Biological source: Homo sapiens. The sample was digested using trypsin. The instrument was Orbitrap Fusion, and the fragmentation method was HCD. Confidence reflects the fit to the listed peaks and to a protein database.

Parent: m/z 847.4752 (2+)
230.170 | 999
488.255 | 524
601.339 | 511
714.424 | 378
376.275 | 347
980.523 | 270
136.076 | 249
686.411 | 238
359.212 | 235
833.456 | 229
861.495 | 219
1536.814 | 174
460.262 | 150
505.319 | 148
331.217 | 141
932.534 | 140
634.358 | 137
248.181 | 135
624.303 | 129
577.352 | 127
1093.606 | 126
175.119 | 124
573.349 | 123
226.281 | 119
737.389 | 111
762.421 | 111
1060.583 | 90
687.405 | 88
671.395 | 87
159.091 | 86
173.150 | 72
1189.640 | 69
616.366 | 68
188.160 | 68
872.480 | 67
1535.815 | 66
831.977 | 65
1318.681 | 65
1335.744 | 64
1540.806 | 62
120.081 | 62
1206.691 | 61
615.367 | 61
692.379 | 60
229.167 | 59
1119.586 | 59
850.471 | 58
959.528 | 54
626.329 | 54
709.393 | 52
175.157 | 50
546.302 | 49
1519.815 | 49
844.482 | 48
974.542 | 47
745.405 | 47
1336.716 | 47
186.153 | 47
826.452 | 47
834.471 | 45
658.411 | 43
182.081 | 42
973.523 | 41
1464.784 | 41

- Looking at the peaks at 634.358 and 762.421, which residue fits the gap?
  Gap: 128.063 | Match: glutamine (Q) | Residue mass: 128.059

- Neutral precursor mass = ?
  A neutral mass of 1692.936 Da follows from (m/z − 1.00728) × 2.

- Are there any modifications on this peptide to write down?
  Yes. The peptide carries the following: a TMT 6/10/11-plex tag on the N-terminus and a TMT 6/10/11-plex tag on K10.

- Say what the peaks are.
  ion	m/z
y1 +K(+229.16)	376.275
y2 +E	505.319
y3 +E	634.358
y4 +Q	762.421
y5 +A	833.456
y6 +F	980.523
y7 +I	1093.606
y8 +L	1206.691
y9 +E	1335.744
b1 +(+229.16)-E	359.212
b2 +E	488.255
b3 +L	601.339
b4 +I	714.424
b5 +F	861.495
b6 +A	932.534
b7 +Q	1060.583
b8 +E	1189.640
b9 +E	1318.681
a1	331.217
a2	460.262
a3	573.349
immonium F	120.081
whole tag	230.170

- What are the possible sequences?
  (+229.16)-EELIFAQEEK(+229.16)
Assignment confidence: almost certain, 99%

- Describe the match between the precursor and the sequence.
  m/z calculated: 847.4743. Resulting error: +1.1 ppm.

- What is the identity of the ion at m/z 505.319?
  m/z 505.319: y2, the last 2 residues (EK), charge 1+.